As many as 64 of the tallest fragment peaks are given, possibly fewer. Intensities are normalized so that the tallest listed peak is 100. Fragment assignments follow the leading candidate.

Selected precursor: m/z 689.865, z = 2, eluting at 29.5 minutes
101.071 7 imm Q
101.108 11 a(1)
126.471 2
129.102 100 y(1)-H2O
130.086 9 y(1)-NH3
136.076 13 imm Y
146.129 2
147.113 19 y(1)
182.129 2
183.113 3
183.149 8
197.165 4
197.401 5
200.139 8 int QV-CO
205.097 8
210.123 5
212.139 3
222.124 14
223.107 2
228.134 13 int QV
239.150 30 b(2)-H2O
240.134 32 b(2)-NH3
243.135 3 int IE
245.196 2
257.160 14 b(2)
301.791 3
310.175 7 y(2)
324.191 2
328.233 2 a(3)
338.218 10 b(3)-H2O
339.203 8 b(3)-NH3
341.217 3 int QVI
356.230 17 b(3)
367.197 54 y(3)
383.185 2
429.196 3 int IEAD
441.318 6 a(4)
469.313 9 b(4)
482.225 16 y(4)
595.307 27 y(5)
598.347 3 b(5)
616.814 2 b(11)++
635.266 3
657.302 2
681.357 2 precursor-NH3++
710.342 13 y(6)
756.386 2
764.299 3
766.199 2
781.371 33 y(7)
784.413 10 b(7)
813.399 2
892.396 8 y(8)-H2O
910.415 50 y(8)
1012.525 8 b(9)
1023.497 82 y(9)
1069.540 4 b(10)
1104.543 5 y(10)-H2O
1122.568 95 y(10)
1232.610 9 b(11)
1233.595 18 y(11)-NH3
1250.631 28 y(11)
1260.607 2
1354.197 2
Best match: KQVIEADLDGYK (very high)
Molecular formula: C61H99N15O21
Theoretical neutral mass: 1377.7140 Da
Backbone bonds with an ion: 11 of 11
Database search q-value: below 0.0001
Protein match: V-type proton ATPase subunit H (SMACR_04272, A0A8S9A232)
Location: 52-63
Protein's organism: Sordaria macrospora
Observed mass: 1377.715 Da
Order not fixed by the main ion series: none

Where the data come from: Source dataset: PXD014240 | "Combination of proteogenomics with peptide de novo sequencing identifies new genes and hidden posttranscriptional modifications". Species: Sordaria macrospora. The sample: strain: R19027 (wild type); genotype: wild type; genome: PRJNA391581; material: mycelium; time: 7 days; medium: BMM liquid medium; method: trypsin digestion, pH 8. Protease for the digest: trypsin.